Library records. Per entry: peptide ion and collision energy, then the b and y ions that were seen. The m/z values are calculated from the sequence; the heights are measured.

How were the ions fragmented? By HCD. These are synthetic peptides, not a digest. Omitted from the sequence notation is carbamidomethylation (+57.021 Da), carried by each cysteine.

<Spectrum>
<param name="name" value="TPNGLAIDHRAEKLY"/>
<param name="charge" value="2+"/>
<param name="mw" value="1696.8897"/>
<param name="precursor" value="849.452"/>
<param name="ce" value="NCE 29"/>
<mzs>1499.797 1385.754 1328.732 1275.644 1215.648 1144.611 1075.564 1031.527 919.463 916.500 798.928 782.404 779.441 758.915 750.402 702.373 693.380 667.377 638.326 623.340 608.328 554.293 483.256 423.260 370.172 313.151 199.108 182.081</mzs>
<intensities>13.0 18.0 7.0 9.0 57.0 33.0 5.0 35.0 3.0 100.0 50.0 26.0 11.0 57.0 54.0 60.0 23.0 6.0 9.0 5.0 5.0 19.0 23.0 15.0 23.0 4.0 16.0 2.0</intensities>
<assignment>"y13" "y12" "y11" "b12" "y10" "y9" "b10" "y8" "b9" "y7" "y14^2+" "b8" "y6" "b14^2+" "y13^2+" "b13^2+" "y12^2+" "b7" "b12^2+" "y5" "y10^2+" "b6" "b5" "y3" "b4" "b3" "b2" "y1"</assignment>
</Spectrum>

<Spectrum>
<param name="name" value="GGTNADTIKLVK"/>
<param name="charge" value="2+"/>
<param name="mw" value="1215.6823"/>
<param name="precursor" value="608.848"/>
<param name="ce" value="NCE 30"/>
<mzs>1102.647 1070.584 1001.599 971.516 887.556 858.432 580.338 551.827 501.303 444.282 408.763 359.265 246.181 216.098 147.113 115.050</mzs>
<intensities>7.0 12.0 100.0 13.0 3.0 12.0 5.0 30.0 16.0 3.0 2.0 44.0 48.0 86.0 90.0 7.0</intensities>
<assignment>"y10" "b11" "y9" "b10" "y8" "b9" "y11^2+" "y10^2+" "y9^2+" "y8^2+" "y7^2+" "y3" "y2" "b3" "y1" "b2"</assignment>
</Spectrum>

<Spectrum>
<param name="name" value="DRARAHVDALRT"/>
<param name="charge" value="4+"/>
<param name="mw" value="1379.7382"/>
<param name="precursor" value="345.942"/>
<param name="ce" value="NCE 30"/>
<mzs>674.383 575.315 570.311 496.755 461.236 460.288 403.723 389.251 370.544 354.188 343.172 307.827 285.659 276.167 272.135 250.140 236.461 120.066</mzs>
<intensities>4.0 48.0 5.0 3.0 14.0 38.0 4.0 15.0 7.0 100.0 1.0 13.0 8.0 9.0 36.0 11.0 8.0 2.0</intensities>
<assignment>"y6" "y5" "b5" "b9^2+" "b8^2+" "y4" "b7^2+" "y3" "y10^3+" "b6^2+" "b3" "b8^3+" "b5^2+" "y2" "b2" "b4^2+" "b6^3+" "y1"</assignment>
</Spectrum>

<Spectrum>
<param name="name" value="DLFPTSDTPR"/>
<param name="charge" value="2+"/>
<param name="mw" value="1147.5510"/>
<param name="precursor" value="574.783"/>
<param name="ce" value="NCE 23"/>
<mzs>920.447 773.379 676.326 488.246 473.239 460.727 387.193 376.187 373.219 272.172 229.118</mzs>
<intensities>9.0 100.0 5.0 2.0 1.0 76.0 97.0 32.0 2.0 1.0 51.0</intensities>
<assignment>"y8" "y7" "y6" "y4" "b4" "y8^2+" "y7^2+" "b3" "y3" "y2" "b2"</assignment>
</Spectrum>

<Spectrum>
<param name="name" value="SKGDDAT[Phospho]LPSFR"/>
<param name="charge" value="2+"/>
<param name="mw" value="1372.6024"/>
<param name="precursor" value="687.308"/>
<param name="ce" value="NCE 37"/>
<mzs>986.434 871.407 619.356 574.247 506.272 503.210 409.219 388.183 322.187 273.156 216.134 175.119</mzs>
<intensities>3.0 3.0 42.0 6.0 100.0 11.0 6.0 16.0 5.0 5.0 37.0 22.0</intensities>
<assignment>"y8" "y7" "y5" "b6" "y4" "b5" "y3" "b4" "y2" "b3" "b2" "y1"</assignment>
</Spectrum>

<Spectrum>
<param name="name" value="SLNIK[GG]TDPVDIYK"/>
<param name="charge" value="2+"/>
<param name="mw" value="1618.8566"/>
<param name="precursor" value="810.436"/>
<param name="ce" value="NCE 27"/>
<mzs>1473.758 1419.748 1310.695 1305.705 1197.611 1192.621 1082.584 950.483 886.463 849.435 771.436 766.920 734.408 710.378 670.388 653.356 599.309 596.814 538.287 428.250 423.260 315.166 310.176 201.123 147.113</mzs>
<intensities>4.0 8.0 10.0 18.0 7.0 86.0 4.0 100.0 16.0 27.0 9.0 3.0 66.0 52.0 23.0 43.0 3.0 25.0 12.0 21.0 11.0 56.0 30.0 13.0 10.0</intensities>
<assignment>"b12" "y11" "b11" "y10" "b10" "y9" "b9" "y8" "b7" "y7" "b6" "y12^2+" "y6" "y11^2+" "b5" "y10^2+" "b10^2+" "y9^2+" "y4" "b4" "y3" "b3" "y2" "b2" "y1"</assignment>
</Spectrum>

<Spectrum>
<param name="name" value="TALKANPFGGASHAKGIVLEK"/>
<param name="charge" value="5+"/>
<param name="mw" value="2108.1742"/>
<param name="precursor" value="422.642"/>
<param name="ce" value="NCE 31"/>
<mzs>1081.636 994.604 857.545 786.508 755.922 707.396 696.404 658.413 633.862 608.676 605.351 599.351 576.840 541.322 504.284 497.806 488.308 485.308 471.933 429.276 422.910 414.271 403.903 393.758 389.239 384.896 361.217 348.706 332.206 300.179 286.176 276.155 244.658 173.092 147.113</mzs>
<intensities>1.0 2.0 9.0 9.0 5.0 17.0 2.0 13.0 100.0 1.0 15.0 25.0 9.0 16.0 13.0 16.0 19.0 10.0 1.0 4.0 12.0 2.0 13.0 1.0 33.0 3.0 3.0 4.0 2.0 2.0 3.0 26.0 3.0 27.0 45.0</intensities>
<assignment>"y10" "y9" "y8" "y7" "y15^2+" "y14^2+" "b7" "y6" "y13^2+" "y18^3+" "y12^2+" "b6" "y11^2+" "y10^2+" "y15^3+" "y9^2+" "y4" "b5" "y14^3+" "y8^2+" "y13^3+" "b4" "y12^3+" "y7^2+" "y3" "y11^3+" "y10^3+" "b7^2+" "y9^3+" "b6^2+" "b3" "y2" "y4^2+" "b2" "y1"</assignment>
</Spectrum>

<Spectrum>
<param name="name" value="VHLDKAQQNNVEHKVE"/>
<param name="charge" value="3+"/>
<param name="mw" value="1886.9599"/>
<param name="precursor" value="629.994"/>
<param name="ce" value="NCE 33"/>
<mzs>1376.692 1224.597 1096.538 968.480 894.953 854.437 826.424 821.426 792.436 769.882 757.379 740.394 712.368 688.849 664.378 648.321 641.325 624.328 593.341 574.794 517.773 512.283 484.743 465.246 375.224 350.219 247.129 237.135 148.060</mzs>
<intensities>2.0 2.0 3.0 9.0 3.0 8.0 46.0 12.0 3.0 14.0 6.0 7.0 8.0 2.0 2.0 4.0 9.0 17.0 6.0 8.0 3.0 16.0 2.0 5.0 22.0 16.0 10.0 100.0 31.0</intensities>
<assignment>"b12" "y10" "y9" "y8" "y15^2+" "y7" "y14^2+" "b14^2+" "b7" "y13^2+" "b13^2+" "y6" "y12^2+" "b12^2+" "b6" "y11^2+" "y5" "b11^2+" "b5" "b10^2+" "b9^2+" "y4" "y8^2+" "b4" "y3" "b3" "y2" "b2" "y1"</assignment>
</Spectrum>

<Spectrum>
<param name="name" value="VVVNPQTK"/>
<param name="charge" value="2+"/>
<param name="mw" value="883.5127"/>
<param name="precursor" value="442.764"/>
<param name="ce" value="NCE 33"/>
<mzs>785.452 686.383 587.315 473.272 376.219 298.213 248.160 199.144 147.113</mzs>
<intensities>11.0 64.0 31.0 100.0 4.0 2.0 11.0 41.0 2.0</intensities>
<assignment>"y7" "y6" "y5" "y4" "y3" "b3" "y2" "b2" "y1"</assignment>
</Spectrum>

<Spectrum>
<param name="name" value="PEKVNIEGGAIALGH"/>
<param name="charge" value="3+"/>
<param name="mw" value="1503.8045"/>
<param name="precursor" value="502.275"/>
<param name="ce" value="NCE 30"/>
<mzs>995.516 924.479 824.426 810.436 704.383 695.383 681.393 639.862 638.362 581.341 568.309 510.303 498.261 454.266 434.232 405.721 397.219 355.198 341.200 326.182 255.655 227.103 213.098 156.077</mzs>
<intensities>18.9 5.7 24.5 9.4 11.3 96.2 18.9 9.4 26.4 13.2 20.8 41.5 7.6 9.4 5.7 11.3 100.0 7.6 13.2 52.8 13.2 17.0 79.2 71.7</intensities>
<assignment>"b10" "b9" "y9" "b7" "y14^2+" "y8" "b6" "y13^2+" "y7" "y6" "b5" "y5" "b10^2+" "b4" "b8^2+" "b7^2+" "y4" "b3" "b6^2+" "y3" "y5^2+" "b2" "y2" "y1"</assignment>
</Spectrum>

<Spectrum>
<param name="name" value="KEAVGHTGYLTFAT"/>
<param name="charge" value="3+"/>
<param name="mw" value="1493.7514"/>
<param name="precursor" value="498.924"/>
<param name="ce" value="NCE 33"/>
<mzs>1157.595 1056.547 943.463 780.400 723.378 688.354 652.835 622.331 579.301 528.777 485.272 472.235 428.250 390.704 362.193 329.182 311.669 258.145 191.103 120.066</mzs>
<intensities>7.0 6.0 10.0 4.0 3.0 1.0 6.0 10.0 34.0 31.0 4.0 41.0 5.0 11.0 4.0 3.0 6.0 4.0 22.0 100.0</intensities>
<assignment>"b11" "b10" "b9" "b8" "b7" "b13^2+" "b12^2+" "b6" "b11^2+" "b10^2+" "b5" "b9^2+" "b4" "b8^2+" "b7^2+" "b3" "b6^2+" "b2" "y2" "y1"</assignment>
</Spectrum>

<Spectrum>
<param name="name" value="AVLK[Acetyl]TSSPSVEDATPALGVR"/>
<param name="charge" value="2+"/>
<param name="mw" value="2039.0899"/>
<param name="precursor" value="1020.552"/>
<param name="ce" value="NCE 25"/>
<mzs>1756.908 1709.896 1586.802 1485.754 1428.722 1398.722 1327.674 1311.690 1256.637 1214.638 1141.610 1127.605 1028.537 1012.567 935.499 913.499 899.495 878.957 793.905 784.468 729.414 713.430 656.349 642.382 612.383 555.350 515.330 454.302 444.293 331.209 284.197 274.187 175.119 171.113</mzs>
<intensities>3.0 2.0 33.0 30.0 7.0 24.0 2.0 100.0 2.0 5.0 2.0 4.0 20.0 4.0 13.0 1.0 8.0 15.0 1.0 7.0 12.0 10.0 2.0 6.0 43.0 17.0 1.0 21.0 3.0 12.0 13.0 2.0 4.0 4.0</intensities>
<assignment>"y17" "b17" "y16" "y15" "b14" "y14" "b13" "y13" "b12" "y12" "b11" "y11" "y10" "b10" "y18^2+" "b9" "y9" "y17^2+" "y16^2+" "y8" "b7" "y7" "y13^2+" "b6" "y6" "b5" "y5" "b4" "y4" "y3" "b3" "y2" "y1" "b2"</assignment>
</Spectrum>

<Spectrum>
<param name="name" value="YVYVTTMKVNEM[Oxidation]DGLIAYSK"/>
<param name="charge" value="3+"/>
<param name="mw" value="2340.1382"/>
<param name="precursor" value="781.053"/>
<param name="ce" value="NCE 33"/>
<mzs>1355.651 1256.583 1142.540 1040.010 958.479 908.945 866.462 858.407 807.897 751.435 581.329 468.245 426.202 397.208 263.139 234.145 199.108 147.113</mzs>
<intensities>15.0 15.0 6.0 21.0 7.0 24.0 8.0 5.0 6.0 21.0 19.0 48.0 30.0 31.0 100.0 31.0 3.0 26.0</intensities>
<assignment>"y12" "y11" "y10" "y18^2+" "y17^2+" "y16^2+" "y8" "b7" "y14^2+" "y7" "y5" "y4" "b3" "y3" "b2" "y2" "y3^2+" "y1"</assignment>
</Spectrum>